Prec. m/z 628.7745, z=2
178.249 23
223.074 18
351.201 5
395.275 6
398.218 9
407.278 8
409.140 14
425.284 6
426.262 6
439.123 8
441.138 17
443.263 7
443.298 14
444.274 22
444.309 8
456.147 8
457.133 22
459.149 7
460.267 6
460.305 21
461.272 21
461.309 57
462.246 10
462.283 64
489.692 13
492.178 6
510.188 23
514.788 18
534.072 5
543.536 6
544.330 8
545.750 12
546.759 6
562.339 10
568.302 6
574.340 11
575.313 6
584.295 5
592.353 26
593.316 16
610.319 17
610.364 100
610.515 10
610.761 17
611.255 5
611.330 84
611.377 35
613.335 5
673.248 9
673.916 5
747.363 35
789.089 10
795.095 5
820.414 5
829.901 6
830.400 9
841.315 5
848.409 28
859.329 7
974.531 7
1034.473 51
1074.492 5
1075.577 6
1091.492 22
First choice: FLHWYTGEGM[Oxidation]
Confidence: 0.99
Mods: oxidation on M10
Elemental formula: C59H77N13O16S
Calculated monoisotopic mass: 1255.5332 Da
Matched intensity: 25%
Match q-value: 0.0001
Precursor neutral mass: 1255.534 Da
Fragment annotation:
ion	m/z
b8	1034.473
b5	747.363
b6	848.409
y5	510.188
b9	1091.492
y2	223.074
y4	409.140
y8-H2O++	489.692
b3	398.218
b6-H2O	830.400
y6	673.248
y7	859.329
y5-H2O	492.178
a6	820.414
y7-H2O	841.315
b4	584.295

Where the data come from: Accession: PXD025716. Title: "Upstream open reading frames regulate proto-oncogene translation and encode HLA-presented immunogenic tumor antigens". Species: Homo sapiens. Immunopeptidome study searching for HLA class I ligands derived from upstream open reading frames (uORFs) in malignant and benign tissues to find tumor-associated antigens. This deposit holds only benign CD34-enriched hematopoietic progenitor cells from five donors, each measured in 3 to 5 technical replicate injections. The sample: material: CD34-enriched hematopoietic progenitor cells from mobilized blood; clinical group: benign (no hematological malignancy); extract: HLA class I peptides (W6/32 immunoaffinity); method: nano-LC-MS/MS, Orbitrap Fusion Lumos, CID, positive. The peptides under study were measured in the absence of a protease digestion step. Fragmentation = CID.